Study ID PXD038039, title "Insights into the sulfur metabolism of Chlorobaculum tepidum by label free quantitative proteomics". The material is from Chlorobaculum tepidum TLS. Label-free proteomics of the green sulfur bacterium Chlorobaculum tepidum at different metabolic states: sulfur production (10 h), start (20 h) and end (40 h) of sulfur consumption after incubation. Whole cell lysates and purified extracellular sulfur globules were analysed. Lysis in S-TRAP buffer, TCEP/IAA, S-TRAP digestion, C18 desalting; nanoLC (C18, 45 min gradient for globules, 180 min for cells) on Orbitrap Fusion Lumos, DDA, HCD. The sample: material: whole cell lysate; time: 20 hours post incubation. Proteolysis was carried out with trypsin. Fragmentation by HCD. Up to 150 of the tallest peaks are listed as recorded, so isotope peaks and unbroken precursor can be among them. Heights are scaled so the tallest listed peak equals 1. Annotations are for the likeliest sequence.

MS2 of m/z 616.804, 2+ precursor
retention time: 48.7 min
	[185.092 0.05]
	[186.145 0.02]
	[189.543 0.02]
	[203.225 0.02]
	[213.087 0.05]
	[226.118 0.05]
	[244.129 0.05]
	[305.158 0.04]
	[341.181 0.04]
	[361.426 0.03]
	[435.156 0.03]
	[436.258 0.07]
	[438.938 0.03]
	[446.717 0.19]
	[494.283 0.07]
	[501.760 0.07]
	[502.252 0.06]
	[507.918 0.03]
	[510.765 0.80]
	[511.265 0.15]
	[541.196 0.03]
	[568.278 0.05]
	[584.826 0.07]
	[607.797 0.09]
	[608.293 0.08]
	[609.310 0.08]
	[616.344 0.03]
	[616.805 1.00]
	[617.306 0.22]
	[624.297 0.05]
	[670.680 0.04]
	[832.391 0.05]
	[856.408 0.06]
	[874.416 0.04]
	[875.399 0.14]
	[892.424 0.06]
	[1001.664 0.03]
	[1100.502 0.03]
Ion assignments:
  494.283 y3 +RYR
  609.310 y4 +D
  892.424 y7 +PAD
  446.717 y7++
  510.765 y8++ +K
  568.278 y9++ +D
  213.087 b2 +PD
  341.181 b3 +K
  624.297 b6 +PAD
  874.416 y7-H2O
  875.399 y7-NH3
  501.760 y8-H2O++
  502.252 y8-NH3++
  185.092 a2
  607.797 parent-H2O++
  616.805 parent++
  244.129 int DK
  511.265 y8++ M+1
  617.306 parent++ M+1
Proposed peptide: PDKPADDRYR - secure, 99%
PTMs: none | Calculated monoisotopic mass: 1231.5945 Da | Explained intensity: 81% | Cleavages seen: 5 of 9 | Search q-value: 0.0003 | Observed mass: 1231.593 Da | Specificity: one end was not made by the enzyme | Residues whose order the peaks leave open: P4-D6, R8-R10